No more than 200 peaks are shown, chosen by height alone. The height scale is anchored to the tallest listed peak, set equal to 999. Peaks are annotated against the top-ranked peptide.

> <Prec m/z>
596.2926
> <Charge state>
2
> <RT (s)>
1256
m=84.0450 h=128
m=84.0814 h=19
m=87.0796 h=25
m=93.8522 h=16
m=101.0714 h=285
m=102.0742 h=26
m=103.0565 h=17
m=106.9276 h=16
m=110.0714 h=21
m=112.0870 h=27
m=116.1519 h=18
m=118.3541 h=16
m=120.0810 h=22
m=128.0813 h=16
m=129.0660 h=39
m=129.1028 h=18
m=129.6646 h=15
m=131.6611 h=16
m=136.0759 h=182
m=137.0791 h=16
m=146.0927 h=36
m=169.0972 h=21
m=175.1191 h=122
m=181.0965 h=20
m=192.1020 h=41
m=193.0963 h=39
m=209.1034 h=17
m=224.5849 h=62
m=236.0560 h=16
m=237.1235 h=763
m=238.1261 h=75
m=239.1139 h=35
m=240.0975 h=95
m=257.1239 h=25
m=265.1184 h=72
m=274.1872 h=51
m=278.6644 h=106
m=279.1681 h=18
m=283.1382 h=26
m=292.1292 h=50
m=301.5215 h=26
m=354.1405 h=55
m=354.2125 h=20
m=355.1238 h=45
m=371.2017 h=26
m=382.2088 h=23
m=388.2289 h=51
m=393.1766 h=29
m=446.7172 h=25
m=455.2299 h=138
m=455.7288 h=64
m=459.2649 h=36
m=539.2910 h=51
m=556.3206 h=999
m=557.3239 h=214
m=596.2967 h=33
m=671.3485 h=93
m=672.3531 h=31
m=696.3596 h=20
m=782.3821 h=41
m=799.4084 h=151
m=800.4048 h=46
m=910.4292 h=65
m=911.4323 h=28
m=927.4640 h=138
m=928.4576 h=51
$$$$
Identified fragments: 556.32 (y5), 237.12 (a2), 101.07 (imm. Q), 557.32 (y5 iso1), 136.08 (imm. Y), 799.41 (y7), 927.46 (y8), 455.23 (y8-18^2+), 84.05 (imm. Q-17), 175.12 (y1), 278.66 (y5^2+), 671.35 (y6), 238.13 (a2 iso1), 265.12 (b2), 455.73 (y8-18^2+ iso1), 388.23 (y3), 539.29 (y5-17), 274.19 (y2), 292.13 (internal YQ), 800.40 (y7 iso1), 782.38 (y7-17), 459.26 (y4), 672.35 (y6 iso1), 393.18 (b3), 112.09 (imm. R-17), 371.20 (y3-17), 283.14 (internal PAN), 102.07 (imm. Q iso1), 257.12 (internal QQ), 382.21 (internal PANV), 169.10 (internal PA), 279.17 (y5^2+ iso1), 137.08 (imm. Y iso1)
Sequence: TYQQDPANVR - near certain
Mods: none
Formula: C50H78N16O18
Mass error: +2.2 ppm
Bonds covered: 8 of 9
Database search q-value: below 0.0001
Precursor neutral mass: 1190.571 Da
Residues whose order the peaks leave open: T1-Y2

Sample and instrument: Sample organism: Streptomyces peucetius subsp. caesius. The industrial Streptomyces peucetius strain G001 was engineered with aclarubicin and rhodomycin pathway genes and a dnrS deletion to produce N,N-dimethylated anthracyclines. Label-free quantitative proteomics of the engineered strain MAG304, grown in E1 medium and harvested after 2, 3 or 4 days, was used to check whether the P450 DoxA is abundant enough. For digestion, trypsin was used. MS/MS on Q Exactive HF, fragmentation by HCD.